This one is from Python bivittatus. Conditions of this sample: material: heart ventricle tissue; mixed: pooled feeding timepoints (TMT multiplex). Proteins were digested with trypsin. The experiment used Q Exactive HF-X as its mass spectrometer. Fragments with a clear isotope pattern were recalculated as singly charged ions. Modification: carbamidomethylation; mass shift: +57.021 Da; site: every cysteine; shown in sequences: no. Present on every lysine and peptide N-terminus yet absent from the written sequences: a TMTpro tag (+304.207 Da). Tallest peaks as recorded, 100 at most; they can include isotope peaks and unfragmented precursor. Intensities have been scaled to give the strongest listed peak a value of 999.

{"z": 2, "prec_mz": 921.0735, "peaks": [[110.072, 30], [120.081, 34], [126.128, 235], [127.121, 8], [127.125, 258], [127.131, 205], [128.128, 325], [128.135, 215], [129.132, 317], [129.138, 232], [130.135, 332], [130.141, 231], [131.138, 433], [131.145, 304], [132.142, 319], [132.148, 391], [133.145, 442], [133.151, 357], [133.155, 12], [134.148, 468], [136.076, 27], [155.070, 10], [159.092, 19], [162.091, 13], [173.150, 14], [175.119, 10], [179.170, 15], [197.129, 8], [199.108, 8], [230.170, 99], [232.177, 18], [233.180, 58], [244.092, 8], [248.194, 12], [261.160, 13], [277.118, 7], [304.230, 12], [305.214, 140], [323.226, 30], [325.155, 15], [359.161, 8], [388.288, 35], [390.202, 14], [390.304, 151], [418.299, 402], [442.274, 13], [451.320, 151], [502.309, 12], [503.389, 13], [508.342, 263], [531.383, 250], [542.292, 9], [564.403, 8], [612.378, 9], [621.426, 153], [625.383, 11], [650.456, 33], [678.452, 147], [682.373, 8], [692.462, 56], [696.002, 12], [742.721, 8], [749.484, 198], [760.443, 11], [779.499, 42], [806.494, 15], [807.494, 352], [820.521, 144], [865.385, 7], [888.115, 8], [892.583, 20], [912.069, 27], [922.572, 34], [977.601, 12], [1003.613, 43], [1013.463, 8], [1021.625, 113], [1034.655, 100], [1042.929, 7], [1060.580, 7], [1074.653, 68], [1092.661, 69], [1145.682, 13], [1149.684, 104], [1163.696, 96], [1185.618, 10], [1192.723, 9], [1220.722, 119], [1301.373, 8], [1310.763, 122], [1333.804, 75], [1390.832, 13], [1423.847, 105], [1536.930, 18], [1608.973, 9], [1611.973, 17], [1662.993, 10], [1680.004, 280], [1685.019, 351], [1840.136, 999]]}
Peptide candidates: {"ILFEITAGALGK": 0.99}
Matched intensity: 79% | Bond coverage: 10 of 11 | Species: Python bivittatus | Neutral mass: 1840.132 Da
Explained peaks:
120.08	imm(F)
126.13	tag reporter
127.12	tag reporter
127.13	tag reporter
127.13	tag reporter
128.13	tag reporter
128.14	tag reporter
129.13	tag reporter
129.14	tag reporter
130.14	tag reporter
130.14	tag reporter
131.14	tag reporter
131.15	tag reporter
132.14	tag reporter
132.15	tag reporter
133.15	tag reporter
133.15	tag reporter
133.16	tag reporter
134.15	tag reporter
261.16	int LF
277.12	int FE
305.21	whole tag
390.20	int LFE
390.30	a1
418.30	b1
451.32	y1
503.39	a2
508.34	y2
531.38	b2
621.43	y3
650.46	a3
678.45	b3
692.46	y4
749.48	y5
779.50	a4
807.49	b4
820.52	y6
912.07	prec-18^2+
1003.61	b6-18
1021.63	b6
1034.66	y8
1074.65	b7-18
1092.66	b7
1145.68	y9-18
1149.68	b8
1163.70	y9
1192.72	a9
1220.72	b9
1310.76	y10
1333.80	b10
1390.83	b11
1423.85	y11